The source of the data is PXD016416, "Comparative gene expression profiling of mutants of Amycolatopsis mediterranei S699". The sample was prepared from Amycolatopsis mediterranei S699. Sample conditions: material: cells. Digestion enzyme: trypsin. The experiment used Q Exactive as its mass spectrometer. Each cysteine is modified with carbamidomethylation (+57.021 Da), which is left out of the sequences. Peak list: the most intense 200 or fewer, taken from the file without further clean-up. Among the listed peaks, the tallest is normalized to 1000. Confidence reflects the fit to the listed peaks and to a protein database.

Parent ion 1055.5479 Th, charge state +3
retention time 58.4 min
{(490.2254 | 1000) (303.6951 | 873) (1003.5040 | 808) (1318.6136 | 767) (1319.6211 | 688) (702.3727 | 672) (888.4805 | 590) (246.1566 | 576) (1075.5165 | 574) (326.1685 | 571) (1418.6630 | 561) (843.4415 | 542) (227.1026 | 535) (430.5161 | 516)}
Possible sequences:
- LVTSVDDLVQPAPEVAIVDEADSVLVDEAR: low
Neutral mass: 3163.622 Da
Peak annotations:
| m/z | ion |
|---|---|
| 227.10 | int(PE) |
| 246.16 | y2 |
| 326.17 | int(PEV) |
| 490.23 | y4 |
| 702.37 | y6 |
| 843.44 | b8 |
| 888.48 | y8 |
| 1003.50 | y9 |
| 1318.61 | y12 |
| 1319.62 | y12 isotope |